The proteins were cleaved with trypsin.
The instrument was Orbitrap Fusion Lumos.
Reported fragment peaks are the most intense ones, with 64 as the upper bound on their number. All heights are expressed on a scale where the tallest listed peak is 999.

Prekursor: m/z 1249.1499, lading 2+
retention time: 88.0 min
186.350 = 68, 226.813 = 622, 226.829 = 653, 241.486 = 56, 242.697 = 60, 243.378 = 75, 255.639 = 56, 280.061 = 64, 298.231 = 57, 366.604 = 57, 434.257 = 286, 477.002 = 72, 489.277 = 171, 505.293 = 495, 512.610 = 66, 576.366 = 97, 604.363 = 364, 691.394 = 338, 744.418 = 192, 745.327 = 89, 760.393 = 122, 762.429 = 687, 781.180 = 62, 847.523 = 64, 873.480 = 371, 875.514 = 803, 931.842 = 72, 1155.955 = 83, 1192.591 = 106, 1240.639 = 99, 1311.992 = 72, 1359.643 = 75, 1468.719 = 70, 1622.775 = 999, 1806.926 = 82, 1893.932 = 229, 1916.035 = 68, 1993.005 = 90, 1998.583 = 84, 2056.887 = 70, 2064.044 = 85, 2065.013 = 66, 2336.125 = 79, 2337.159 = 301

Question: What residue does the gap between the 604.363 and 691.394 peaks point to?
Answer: That is a gap of 87.031, so it matches serine (S) (residue mass 87.032).

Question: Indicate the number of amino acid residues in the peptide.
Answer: Its length is 21 residues.

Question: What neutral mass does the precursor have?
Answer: 2496.285 Da = 2 × (m/z − 1.00728).

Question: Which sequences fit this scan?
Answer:
#1 [+304.2071]-EAVSALPGFEFGDIAAENLSR, very high

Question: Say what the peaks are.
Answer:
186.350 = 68 [none], 226.813 = 622 [none], 226.829 = 653 [none], 241.486 = 56 [none], 242.697 = 60 [none], 243.378 = 75 [none], 255.639 = 56 [none], 280.061 = 64 [none], 298.231 = 57 [none], 366.604 = 57 [none], 434.257 = 286 [b1], 477.002 = 72 [none], 489.277 = 171 [y4], 505.293 = 495 [b2], 512.610 = 66 [none], 576.366 = 97 [a3], 604.363 = 364 [b3], 691.394 = 338 [b4], 744.418 = 192 [b5-H2O], 745.327 = 89 [none], 760.393 = 122 [y7], 762.429 = 687 [b5], 781.180 = 62 [none], 847.523 = 64 [a6], 873.480 = 371 [y8], 875.514 = 803 [b6], 931.842 = 72 [none], 1155.955 = 83 [none], 1192.591 = 106 [y11], 1240.639 = 99 [parent-NH3++], 1311.992 = 72 [none], 1359.643 = 75 [none], 1468.719 = 70 [y13], 1622.775 = 999 [y15], 1806.926 = 82 [none], 1893.932 = 229 [y18], 1916.035 = 68 [none], 1993.005 = 90 [y19], 1998.583 = 84 [none], 2056.887 = 70 [none], 2064.044 = 85 [y20], 2065.013 = 66 [none], 2336.125 = 79 [none], 2337.159 = 301 [none]

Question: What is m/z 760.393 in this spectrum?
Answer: The peak at m/z 760.393 comes from y7, that is, the last 7 residues (AAENLSR), charge 1+.

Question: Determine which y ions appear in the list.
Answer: y4, y7, y8, y11, y13, y15, y18, y19 and y20.